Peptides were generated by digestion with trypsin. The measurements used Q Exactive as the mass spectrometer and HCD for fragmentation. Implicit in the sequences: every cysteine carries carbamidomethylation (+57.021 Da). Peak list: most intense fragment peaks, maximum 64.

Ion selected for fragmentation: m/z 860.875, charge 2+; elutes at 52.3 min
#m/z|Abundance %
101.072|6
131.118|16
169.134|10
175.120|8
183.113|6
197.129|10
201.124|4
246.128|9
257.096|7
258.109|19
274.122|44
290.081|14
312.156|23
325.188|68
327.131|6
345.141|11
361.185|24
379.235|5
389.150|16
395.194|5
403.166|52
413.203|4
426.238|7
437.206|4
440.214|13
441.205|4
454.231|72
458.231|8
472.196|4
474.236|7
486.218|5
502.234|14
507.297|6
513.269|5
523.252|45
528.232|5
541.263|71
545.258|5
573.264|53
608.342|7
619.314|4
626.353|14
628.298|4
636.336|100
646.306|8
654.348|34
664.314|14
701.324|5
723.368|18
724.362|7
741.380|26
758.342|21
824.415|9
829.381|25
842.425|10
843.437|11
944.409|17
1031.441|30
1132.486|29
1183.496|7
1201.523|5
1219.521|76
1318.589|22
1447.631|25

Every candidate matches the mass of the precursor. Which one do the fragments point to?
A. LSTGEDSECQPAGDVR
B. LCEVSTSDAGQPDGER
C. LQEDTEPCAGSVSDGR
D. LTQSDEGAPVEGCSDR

Best fit: B

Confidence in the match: 0.99
Interpreted peaks: {"y(1)": 175.120, "y(3)": 361.185, "y(5)": 573.264, "y(6)": 701.324, "y(7)": 758.342, "y(8)": 829.381, "y(9)": 944.409, "y(10)": 1031.441, "y(11)": 1132.486, "y(12)": 1219.521, "y(13)": 1318.589, "y(14)": 1447.631, "b(2)": 274.122, "b(3)": 403.166, "b(4)": 502.234, "a(2)": 246.128, "a(4)": 474.236, "internal CEV": 389.150, "immonium Q": 101.072}